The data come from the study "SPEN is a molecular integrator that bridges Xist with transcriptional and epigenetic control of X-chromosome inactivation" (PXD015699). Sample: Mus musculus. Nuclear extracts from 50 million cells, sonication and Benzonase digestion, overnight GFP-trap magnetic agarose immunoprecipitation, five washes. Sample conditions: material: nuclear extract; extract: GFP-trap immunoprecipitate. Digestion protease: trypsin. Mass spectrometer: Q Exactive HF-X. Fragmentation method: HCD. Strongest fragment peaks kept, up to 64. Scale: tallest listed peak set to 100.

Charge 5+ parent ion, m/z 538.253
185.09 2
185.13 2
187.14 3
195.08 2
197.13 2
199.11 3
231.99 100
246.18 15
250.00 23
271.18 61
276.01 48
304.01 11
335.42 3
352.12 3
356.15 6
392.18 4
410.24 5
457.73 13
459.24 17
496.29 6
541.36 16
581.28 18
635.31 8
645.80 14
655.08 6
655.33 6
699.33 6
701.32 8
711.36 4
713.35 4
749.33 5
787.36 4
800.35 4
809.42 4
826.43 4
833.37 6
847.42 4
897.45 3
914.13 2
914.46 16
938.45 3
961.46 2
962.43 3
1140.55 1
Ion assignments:
* 271.18 = y4(2+)
* 356.15 = int EPE
* 457.73 = b8(2+)
* 459.24 = y8(2+)
* 541.36 = y4
* 581.28 = y10(2+)
* 635.31 = b11(2+)
* 645.80 = y11(2+)
* 699.33 = b12(2+)
* 701.32 = y12-NH3(2+)
* 914.46 = b8
* 1140.55 = b10
Likeliest peptide: KAKEQEAEPEEQEEDSSSDPRLR
Match confidence: 0.90
Modifications: none; Molecular formula: C108H175N33O47; Calculated mass: 2686.2318 Da; Bonds covered: 7 of 22; Protein's organism: Mus musculus; Measured neutral mass: 2686.229 Da; Stretches of unproven order: K1-E8, P9-E10, E14-D15, S16-D19, P20-R23